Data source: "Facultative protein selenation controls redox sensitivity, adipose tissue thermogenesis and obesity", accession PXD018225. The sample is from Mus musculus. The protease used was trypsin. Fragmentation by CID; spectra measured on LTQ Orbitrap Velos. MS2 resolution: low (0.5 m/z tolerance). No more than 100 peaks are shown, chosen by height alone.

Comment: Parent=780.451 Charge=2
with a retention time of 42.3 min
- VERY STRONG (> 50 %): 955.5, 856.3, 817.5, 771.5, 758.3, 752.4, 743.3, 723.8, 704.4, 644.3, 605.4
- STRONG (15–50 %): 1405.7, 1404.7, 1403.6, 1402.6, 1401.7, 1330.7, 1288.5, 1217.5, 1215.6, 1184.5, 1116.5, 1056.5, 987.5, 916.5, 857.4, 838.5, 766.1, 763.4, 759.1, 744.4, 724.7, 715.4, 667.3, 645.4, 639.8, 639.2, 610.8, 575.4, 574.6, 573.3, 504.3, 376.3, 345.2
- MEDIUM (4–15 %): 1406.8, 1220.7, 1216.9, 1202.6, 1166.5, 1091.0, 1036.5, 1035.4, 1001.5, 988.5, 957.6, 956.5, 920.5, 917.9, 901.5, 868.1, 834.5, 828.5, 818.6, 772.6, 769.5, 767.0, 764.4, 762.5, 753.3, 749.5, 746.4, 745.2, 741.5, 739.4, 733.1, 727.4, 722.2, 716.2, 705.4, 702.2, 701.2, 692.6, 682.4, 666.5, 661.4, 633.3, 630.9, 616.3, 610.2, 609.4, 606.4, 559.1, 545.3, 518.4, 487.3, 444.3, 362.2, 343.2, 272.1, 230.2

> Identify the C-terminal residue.
Lysine, i.e. K.

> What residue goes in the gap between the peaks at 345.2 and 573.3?
The gap amounts to 228.1; the matching residue is cysteine (C) with N-ethylmaleimide at residue mass 228.1.

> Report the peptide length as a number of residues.
Peptide length = 9 residues.

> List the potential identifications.
[TMT6plex]-DC[Nethylmaleimide]AVIVTQK[TMT6plex]
Reliability: 0.99
Lower-ranked matches: n/a

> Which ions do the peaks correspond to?
376.3 is y(1)+, 504.3 is y(2)+, 605.4 is y(3)+, 704.4 is y(4)+, 817.5 is y(5)+, 916.5 is y(6)+, 987.5 is y(7)+, 1215.6 is y(8)+, 345.2 is b(1)+, 573.3 is b(2)+, 644.3 is b(3)+, 743.3 is b(4)+, 856.3 is b(5)+, 955.5 is b(6)+, 1056.5 is b(7)+, 1184.5 is b(8)+, 487.3 is y(2)-NH3+, 1166.5 is b(8)-H2O+, 545.3 is a(2)+, 616.3 is a(3)+, 828.5 is a(5)+, 771.5 is parent-H2O++, 606.4 is y(3)+ isotope, 645.4 is b(3)+ isotope, 705.4 is y(4)+ isotope, 744.4 is b(4)+ isotope, 818.6 is y(5)+ isotope, 857.4 is b(5)+ isotope, 956.5 is b(6)+ isotope, 988.5 is y(7)+ isotope

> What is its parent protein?
Proteasome subunit alpha type-6 (Psma6, Q9QUM9), residues 46 to 54.

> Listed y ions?
y1, y2, y3, y4, y5, y6, y7 and y8.

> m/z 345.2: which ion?
The peak at m/z 345.2 is the ion b(1)+, which here means the first residue (D), charge 1+.

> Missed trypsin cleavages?
No, none.